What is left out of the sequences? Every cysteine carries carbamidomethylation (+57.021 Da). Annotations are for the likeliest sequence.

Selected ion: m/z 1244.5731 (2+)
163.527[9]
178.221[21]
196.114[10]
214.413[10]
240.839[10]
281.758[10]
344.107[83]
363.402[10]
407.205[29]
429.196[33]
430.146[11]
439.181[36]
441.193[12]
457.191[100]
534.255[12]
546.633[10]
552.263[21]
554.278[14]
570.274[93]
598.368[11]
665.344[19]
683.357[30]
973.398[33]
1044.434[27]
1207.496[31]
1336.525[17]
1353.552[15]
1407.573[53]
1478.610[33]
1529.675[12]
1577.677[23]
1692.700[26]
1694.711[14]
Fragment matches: {"407.21": "y3", "973.40": "y8", "1044.43": "y9", "1207.50": "y10", "1407.57": "y12", "1478.61": "y13", "1577.68": "y14", "1692.70": "y15", "344.11": "b3", "457.19": "b4", "570.27": "b5", "683.36": "b6", "439.18": "b4-H2O", "552.26": "b5-H2O", "665.34": "b6-H2O", "429.20": "a4"}
Peptide call: (ac)-EGDLLLLDVAAEYANYSSDMTR
Certainty: 0.85
Molecular formula: C107H166N26O40S | Theoretical neutral mass: 2487.1475 Da | Matched intensity: 76% | Backbone bonds with an ion: 12 of 21 | From protein: Xaa-Pro aminopeptidase (Fjoh_0688, A5FM47) | Organism: Flavobacterium johnsoniae | Observed mass: 2487.132 Da

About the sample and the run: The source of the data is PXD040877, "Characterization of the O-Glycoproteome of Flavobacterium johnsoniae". Taxon: Flavobacterium johnsoniae UW101. The sample: strain: UW101; material: soluble fraction; extract: SDS-PAGE gel bands, trypsin digest. The protease used was trypsin. Source instrument: Orbitrap Fusion Lumos.